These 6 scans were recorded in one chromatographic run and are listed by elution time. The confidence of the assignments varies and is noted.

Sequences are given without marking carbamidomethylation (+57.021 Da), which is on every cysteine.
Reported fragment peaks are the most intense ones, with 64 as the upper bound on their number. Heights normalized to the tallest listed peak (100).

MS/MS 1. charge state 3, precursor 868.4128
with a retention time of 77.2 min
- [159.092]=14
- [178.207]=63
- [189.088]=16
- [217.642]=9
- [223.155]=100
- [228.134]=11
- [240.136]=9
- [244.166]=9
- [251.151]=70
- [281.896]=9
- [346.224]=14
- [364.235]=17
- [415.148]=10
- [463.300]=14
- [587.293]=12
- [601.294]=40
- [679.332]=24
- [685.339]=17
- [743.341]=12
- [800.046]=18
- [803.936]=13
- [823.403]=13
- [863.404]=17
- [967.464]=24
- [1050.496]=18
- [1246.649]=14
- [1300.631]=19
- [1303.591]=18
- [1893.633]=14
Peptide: HIIVACEGSPHVPVHFDASVEDST
How sure: probable
Theoretical neutral mass: 2602.2122 Da
Protein match: Ribonuclease pancreatic (RNASE1, Q8SPN5)
Fragment ions:
223.155  a2
251.151  b2
601.294  b11(2+)
967.464  b9
1300.631  b12
1303.591  y12
364.235  b3
189.088  y2-H2O
346.224  b3-H2O
463.300  b4
823.403  b7

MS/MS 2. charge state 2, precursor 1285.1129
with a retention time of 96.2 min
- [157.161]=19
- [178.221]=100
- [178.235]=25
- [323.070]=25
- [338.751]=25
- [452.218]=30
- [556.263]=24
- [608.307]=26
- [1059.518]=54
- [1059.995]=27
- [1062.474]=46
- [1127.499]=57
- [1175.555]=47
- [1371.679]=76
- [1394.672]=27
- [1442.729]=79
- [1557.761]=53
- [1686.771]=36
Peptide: [Gln->pyro-Glu]-QKPDGVFQEDAPVIHQEMTGGFR
How sure: probable
Theoretical neutral mass: 2568.2067 Da
Fragment ions:
1442.729  y13
1371.679  y12
1127.499  b10
1059.518  y19(2+)
1557.761  y14
1175.555  y10
1062.474  y9
1686.771  y15
452.218  b4
1394.672  b13
608.307  b6

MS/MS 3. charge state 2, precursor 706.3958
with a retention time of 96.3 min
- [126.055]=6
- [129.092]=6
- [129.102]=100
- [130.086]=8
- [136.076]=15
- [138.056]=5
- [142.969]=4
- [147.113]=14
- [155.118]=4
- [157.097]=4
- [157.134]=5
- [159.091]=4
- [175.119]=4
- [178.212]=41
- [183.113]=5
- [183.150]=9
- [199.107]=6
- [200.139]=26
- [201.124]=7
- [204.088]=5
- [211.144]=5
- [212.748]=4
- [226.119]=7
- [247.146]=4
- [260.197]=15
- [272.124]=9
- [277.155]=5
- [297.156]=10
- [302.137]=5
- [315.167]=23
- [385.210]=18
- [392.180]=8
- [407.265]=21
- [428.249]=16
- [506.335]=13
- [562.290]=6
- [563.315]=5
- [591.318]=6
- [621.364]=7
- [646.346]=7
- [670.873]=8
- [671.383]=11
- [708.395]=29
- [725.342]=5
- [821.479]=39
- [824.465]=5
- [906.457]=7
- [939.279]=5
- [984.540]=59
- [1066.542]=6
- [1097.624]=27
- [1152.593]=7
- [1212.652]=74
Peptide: AKDLYLSDVFLK
How sure: confident
Theoretical neutral mass: 1410.7759 Da
Fragment ions:
129.102  y1-H2O
1212.652  y10
984.540  y8
821.479  y7
708.395  y6
1097.624  y9
200.139  b2
315.167  b3
407.265  y3
428.249  b4
260.197  y2
136.076  imm Y
147.113  y1
506.335  y4
297.156  b3-H2O
130.086  y1-NH3
392.180  int. DLY
670.873  y11(2+)
201.124  int. LS
621.364  y5
1152.593  b10
906.457  b8
591.318  b5
302.137  int. SDV
277.155  int. LY
183.113  b2-NH3
563.315  a5
247.146  int. VF

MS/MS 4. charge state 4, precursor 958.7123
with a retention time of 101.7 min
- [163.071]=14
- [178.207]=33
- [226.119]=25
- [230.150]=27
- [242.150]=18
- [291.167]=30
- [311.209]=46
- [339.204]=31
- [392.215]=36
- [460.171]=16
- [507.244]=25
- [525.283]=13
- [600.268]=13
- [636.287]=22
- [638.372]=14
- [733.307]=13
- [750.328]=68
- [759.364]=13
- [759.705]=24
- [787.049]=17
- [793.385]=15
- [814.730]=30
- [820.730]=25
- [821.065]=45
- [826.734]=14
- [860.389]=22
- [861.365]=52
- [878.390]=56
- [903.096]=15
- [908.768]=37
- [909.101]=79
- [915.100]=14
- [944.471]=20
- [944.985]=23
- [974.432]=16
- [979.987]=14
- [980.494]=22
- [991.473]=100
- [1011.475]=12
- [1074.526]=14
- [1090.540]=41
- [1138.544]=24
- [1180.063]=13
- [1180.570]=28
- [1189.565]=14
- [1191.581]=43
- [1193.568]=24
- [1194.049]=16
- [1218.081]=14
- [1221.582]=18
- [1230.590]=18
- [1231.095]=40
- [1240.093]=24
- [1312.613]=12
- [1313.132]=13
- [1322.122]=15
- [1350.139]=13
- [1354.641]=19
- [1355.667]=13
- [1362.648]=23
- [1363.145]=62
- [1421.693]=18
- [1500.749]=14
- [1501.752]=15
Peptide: APGIWLLHCHVTDHIHAGMETTYTVLQNEDTKSG
How sure: confident
Theoretical neutral mass: 3830.8145 Da
Protein match: Ceruloplasmin (CP, A0A1D5QT32)
Fragment ions:
991.473  y9
750.328  y7
1363.145  b24-H2O(2+) 13C
878.390  y8
861.365  y8-NH3
311.209  a4
1191.581  y11
1090.540  y10
1231.095  b22-H2O(2+) 13C
392.215  y4
339.204  b4
291.167  y3
1180.570  b21-H2O(2+) 13C
230.150  int. TK
507.244  y5
226.119  b3
759.705  b20(3+) 13C
1138.544  b20(2+)
1362.648  b24-H2O(2+)
860.389  y8-H2O
980.494  b17(2+) 13C
636.287  y6
944.471  b16(2+)
1354.641  y12
1230.590  b22-H2O(2+)
242.150  int. LQ
460.171  int. NEDT
974.432  y9-NH3
1501.752  b13 13C
1500.749  b13
826.734  b22(3+)
638.372  b6
163.071  y2
979.987  b17(2+)
733.307  y7-NH3
525.283  b5
759.364  b20(3+)
1180.063  b21-H2O(2+)

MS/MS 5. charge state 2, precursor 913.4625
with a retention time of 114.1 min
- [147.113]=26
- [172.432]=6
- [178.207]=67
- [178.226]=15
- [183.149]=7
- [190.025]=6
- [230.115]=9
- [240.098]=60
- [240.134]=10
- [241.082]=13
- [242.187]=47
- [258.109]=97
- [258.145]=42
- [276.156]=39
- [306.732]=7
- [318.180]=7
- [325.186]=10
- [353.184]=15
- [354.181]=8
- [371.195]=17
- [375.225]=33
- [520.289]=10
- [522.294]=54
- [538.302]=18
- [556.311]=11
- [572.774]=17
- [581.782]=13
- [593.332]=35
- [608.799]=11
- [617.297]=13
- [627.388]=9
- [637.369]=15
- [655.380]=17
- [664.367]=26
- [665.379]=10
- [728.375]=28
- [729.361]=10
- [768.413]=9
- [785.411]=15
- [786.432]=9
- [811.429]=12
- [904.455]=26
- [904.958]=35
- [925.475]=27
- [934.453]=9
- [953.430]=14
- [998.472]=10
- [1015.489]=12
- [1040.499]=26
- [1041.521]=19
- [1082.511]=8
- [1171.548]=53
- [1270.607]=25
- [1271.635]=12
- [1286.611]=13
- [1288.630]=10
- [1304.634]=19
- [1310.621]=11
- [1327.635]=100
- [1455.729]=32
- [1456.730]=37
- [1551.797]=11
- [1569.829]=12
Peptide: EQLKGVMDNFAAFVEK
How sure: confident
Theoretical neutral mass: 1824.9080 Da
Fragment ions:
1327.635  y12
258.109  b2
240.098  b2-H2O
522.294  y4
1171.548  y10
242.187  int. LK
258.145  y2-H2O
276.156  y2
1456.730  y13 13C
904.958  prec-NH3(2+)
593.332  y5
375.225  y3
1455.729  y13
728.375  y13(2+)
925.475  y8
147.113  y1
1040.499  y9
664.367  y6
904.455  prec-H2O(2+)
1270.607  y11
1304.634  b12
538.302  b5-H2O
655.380  b6
572.774  b10-H2O(2+)
371.195  b3
353.184  b3-H2O
637.369  b6-H2O
241.082  b2-NH3
581.782  b10(2+)
617.297  b11(2+)
1286.611  b12-H2O
1015.489  b9
811.429  y7
556.311  b5
1310.621  y12-NH3
1551.797  y14-NH3
998.472  b9-NH3
627.388  a6
230.115  a2
768.413  b7-H2O
318.180  int. AFV

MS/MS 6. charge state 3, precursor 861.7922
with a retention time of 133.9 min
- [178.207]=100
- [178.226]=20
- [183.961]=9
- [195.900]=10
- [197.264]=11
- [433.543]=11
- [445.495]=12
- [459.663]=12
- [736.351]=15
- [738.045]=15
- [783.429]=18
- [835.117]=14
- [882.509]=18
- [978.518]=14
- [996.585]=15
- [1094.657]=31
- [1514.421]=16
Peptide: LGAWEKDLSSETTAVLVNHMLLR
How sure: possible
Fragment ions:
1094.657  y9
783.429  y6
882.509  y7
736.351  b14-H2O(2+)

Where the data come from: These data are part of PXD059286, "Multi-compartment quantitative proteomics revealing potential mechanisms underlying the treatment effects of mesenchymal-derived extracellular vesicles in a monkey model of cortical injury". The biological source of the sample is Macaca mulatta. Conditions of this sample: material: depleted plasma; health: cortical injury of primary motor cortex; time: 14 days after injury (before second infusion). The proteins underwent trypsin digestion. MS2 spectra: HCD, acquired on Orbitrap Fusion Lumos.